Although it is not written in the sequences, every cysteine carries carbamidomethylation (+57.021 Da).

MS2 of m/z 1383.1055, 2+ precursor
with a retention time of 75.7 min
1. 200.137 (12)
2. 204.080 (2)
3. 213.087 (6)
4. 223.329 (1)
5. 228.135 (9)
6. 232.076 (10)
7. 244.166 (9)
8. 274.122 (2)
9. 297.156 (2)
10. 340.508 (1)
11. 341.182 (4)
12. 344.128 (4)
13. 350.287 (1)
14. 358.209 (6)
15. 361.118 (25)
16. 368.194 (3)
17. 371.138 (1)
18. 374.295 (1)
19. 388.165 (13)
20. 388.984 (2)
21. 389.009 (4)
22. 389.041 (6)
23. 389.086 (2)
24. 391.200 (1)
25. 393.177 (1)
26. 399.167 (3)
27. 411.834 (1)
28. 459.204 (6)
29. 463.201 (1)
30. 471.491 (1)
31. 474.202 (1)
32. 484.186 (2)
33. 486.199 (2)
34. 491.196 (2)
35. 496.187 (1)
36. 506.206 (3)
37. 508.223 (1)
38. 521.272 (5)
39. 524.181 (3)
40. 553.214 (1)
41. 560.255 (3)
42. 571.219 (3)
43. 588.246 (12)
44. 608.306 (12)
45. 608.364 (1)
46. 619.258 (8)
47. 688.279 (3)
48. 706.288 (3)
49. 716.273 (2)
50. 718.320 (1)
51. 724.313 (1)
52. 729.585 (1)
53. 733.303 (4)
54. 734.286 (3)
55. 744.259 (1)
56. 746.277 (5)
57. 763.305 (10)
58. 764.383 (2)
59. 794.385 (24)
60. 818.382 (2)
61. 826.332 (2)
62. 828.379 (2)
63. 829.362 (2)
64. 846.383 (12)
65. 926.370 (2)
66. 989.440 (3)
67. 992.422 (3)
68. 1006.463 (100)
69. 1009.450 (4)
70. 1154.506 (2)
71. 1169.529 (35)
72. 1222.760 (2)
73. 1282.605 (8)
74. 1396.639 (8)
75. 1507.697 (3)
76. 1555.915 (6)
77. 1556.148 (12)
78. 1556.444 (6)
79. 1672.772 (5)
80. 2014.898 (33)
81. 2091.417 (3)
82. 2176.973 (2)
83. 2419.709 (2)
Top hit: NICAEYPDMFQNLYPDWSYNPK, 99%
Mods: only the fixed ones
Elemental formula: C126H173N29O38S2
Calculated mass: 2764.1938 Da
Intensity explained: 74%
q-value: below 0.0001
Observed mass: 2764.196 Da
Annotated peaks: y8 at 1006.46, y9 at 1169.53, y16 at 2014.90, int. CAE at 361.12, y6 at 794.39, b3 at 388.17, b5 at 588.25, a2 at 200.14, y5 at 608.31, int. PDWSYN at 763.31, int. CA at 232.08, y2 at 244.17, b2 at 228.14, int. PDMFQ at 619.26, y10 at 1282.61, b4 at 459.20, y3 at 358.21, int. PD at 213.09, y4 at 521.27, b6-H2O at 733.30, int. PDM at 344.13, y3-NH3 at 341.18, y8-NH3 at 989.44, a5 at 560.26, b6-NH3 at 734.29, int. CAEY at 524.18, y12-NH3 at 1507.70, int. PDW at 399.17, b5-NH3 at 571.22, int. PDWS at 486.20, int. PDMF at 491.20, int. CA-CO at 204.08, int. IC at 274.12, b3-NH3 at 371.14, int. ICAE at 474.20, int. NLY at 391.20

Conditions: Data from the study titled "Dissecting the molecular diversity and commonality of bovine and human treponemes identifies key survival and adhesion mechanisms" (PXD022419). Recorded for this sample: organism: Treponema phagedenis; material: cell pellet. Digest: trypsin. Measured on Q Exactive.